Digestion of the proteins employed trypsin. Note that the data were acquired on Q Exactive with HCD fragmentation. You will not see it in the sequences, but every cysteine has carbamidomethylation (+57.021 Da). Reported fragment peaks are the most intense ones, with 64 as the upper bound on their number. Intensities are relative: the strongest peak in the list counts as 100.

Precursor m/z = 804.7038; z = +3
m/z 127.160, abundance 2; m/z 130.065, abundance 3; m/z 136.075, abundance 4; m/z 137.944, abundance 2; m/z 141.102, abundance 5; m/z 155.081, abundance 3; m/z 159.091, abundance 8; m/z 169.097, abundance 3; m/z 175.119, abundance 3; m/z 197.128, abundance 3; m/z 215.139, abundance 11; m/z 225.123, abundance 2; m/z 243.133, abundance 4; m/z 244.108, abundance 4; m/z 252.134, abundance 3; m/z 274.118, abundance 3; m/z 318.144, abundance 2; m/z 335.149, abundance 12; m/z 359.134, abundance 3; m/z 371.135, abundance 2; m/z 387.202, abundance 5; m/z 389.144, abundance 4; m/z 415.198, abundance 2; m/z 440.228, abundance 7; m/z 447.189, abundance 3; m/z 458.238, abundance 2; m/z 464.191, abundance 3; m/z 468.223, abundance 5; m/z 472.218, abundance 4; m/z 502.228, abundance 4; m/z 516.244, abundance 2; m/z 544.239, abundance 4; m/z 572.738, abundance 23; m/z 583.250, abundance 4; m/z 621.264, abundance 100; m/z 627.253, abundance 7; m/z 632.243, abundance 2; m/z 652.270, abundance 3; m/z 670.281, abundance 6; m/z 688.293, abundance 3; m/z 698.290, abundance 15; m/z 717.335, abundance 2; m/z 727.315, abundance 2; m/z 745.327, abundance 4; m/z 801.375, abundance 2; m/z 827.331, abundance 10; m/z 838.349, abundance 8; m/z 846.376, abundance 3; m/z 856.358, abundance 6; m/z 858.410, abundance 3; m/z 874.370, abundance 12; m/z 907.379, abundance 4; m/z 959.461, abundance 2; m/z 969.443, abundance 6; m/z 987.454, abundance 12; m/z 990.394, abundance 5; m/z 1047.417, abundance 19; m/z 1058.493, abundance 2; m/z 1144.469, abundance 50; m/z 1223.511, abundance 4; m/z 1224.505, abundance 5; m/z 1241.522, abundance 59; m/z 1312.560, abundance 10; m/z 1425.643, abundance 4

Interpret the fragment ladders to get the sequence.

Converting the precursor at m/z 804.7038 (3+) to neutral mass gives 2411.090 Da.

y series, read from the C-terminus, starting from water plus a proton (19.018):
y1 175.119: +156.101 = R
y2 335.149: +160.030 = C(+57.02)
y3 464.191: +129.042 = E
y4 627.253: +163.062 = Y
y5 698.290: +71.037 = A
y6 827.331: +129.041 = E
y7 990.394: +163.063 = Y
y8 1047.417: +57.023 = G
y9 1144.469: +97.052 = P
y10 1241.522: +97.053 = P
y11 1312.560: +71.038 = A
y12 1425.643: +113.083 = L/I
Delta (MH+ - last y): 986.45 = residues not identified by this step

b series from the N-terminal end, starting value H+ (1.007):
b2 243.133: +242.126 = a gap that could be E + L/I, or K + N
b 688.293: +445.160 = residues not identified by this step
b 874.370: +186.077 = W
b 987.454: +113.084 = L/I

Sequence with mass gaps: [242.126 Da][445.160 Da]WLLAPPGYEAYECR. L = Leu or Ile.

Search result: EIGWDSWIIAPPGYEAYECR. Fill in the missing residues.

Gap 242.126 -> EI (242.127)
Gap 445.160 -> GWDS (445.160)
Total: 2411.089 Da calculated, 2411.090 Da from the precursor.

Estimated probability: 99%
Matched peaks: y1 = 175.119 | y2 = 335.149 | y3 = 464.191 | y4 = 627.253 | y5 = 698.290 | y6 = 827.331 | y7 = 990.394 | y8 = 1047.417 | y9 = 1144.469 | y9++ = 572.738 | y10 = 1241.522 | y10++ = 621.264 | y11 = 1312.560 | y12 = 1425.643 | b2 = 243.133 | b6 = 688.293 | b7 = 874.370 | b8 = 987.454 | y10-H2O = 1223.511 | y10-NH3 = 1224.505 | b2-H2O = 225.123 | b4-H2O = 468.223 | b5-H2O = 583.250 | b6-H2O = 670.281 | b7-H2O = 856.358 | b8-H2O = 969.443 | a2 = 215.139 | a7 = 846.376 | a8 = 959.461 | int(AP-CO) = 141.102 | int(PG) = 155.081 | int(AP) = 169.097 | int(GW) = 244.108 | int(PPG) = 252.134 | int(SW) = 274.118 | int(PGY) = 318.144 | int(GWD) = 359.134 | int(WDS-H2O) = 371.135 | int(SWI) = 387.202 | int(WDS) = 389.144 | int(PPGY) = 415.198 | int(PGYE) = 447.189 | int(IGWD) = 472.218 | int(DSWI) = 502.228 | int(PPGYE) = 544.239 | Y immonium = 136.075 | W immonium = 159.091